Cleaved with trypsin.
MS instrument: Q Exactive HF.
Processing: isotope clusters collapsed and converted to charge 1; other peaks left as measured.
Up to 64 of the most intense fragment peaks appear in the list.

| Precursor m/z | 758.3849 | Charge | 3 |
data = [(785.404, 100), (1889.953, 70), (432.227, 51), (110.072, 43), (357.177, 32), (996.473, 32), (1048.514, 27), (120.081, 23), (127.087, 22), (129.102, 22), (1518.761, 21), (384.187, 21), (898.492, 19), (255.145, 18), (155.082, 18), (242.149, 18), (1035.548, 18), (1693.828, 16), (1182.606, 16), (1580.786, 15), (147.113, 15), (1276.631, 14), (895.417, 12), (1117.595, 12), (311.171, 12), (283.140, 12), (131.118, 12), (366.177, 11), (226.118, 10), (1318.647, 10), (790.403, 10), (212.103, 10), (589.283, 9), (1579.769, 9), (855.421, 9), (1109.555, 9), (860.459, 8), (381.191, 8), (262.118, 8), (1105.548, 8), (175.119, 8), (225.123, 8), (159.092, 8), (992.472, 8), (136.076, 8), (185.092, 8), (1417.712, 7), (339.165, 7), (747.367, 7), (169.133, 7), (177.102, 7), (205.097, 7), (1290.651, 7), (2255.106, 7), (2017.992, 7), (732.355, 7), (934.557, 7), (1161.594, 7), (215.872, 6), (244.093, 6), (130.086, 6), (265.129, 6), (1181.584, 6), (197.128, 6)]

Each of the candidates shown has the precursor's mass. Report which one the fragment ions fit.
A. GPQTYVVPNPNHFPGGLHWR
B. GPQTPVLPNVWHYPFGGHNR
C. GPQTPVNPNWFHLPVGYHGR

Option C.

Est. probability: 99%
Peak labels:
| m/z | ion |
|---|---|
| 110.072 | imm H |
| 120.081 | imm F |
| 127.087 | a2 |
| 136.076 | imm Y |
| 155.082 | b2 |
| 159.092 | imm W |
| 169.133 | internal PV-CO |
| 175.119 | y1 |
| 197.128 | internal PV |
| 212.103 | internal NP |
| 226.118 | internal PQ |
| 255.145 | a3 |
| 265.129 | b3-H2O |
| 283.140 | b3 |
| 311.171 | internal PVN |
| 366.177 | b4-H2O |
| 384.187 | b4 |
| 589.283 | y5 |
| 785.404 | y7 |
| 790.403 | y13 2+ |
| 898.492 | y8 |
| 1035.548 | y9 |
| 1182.606 | y10 |
| 1693.828 | y14 |
| 1889.953 | y16 |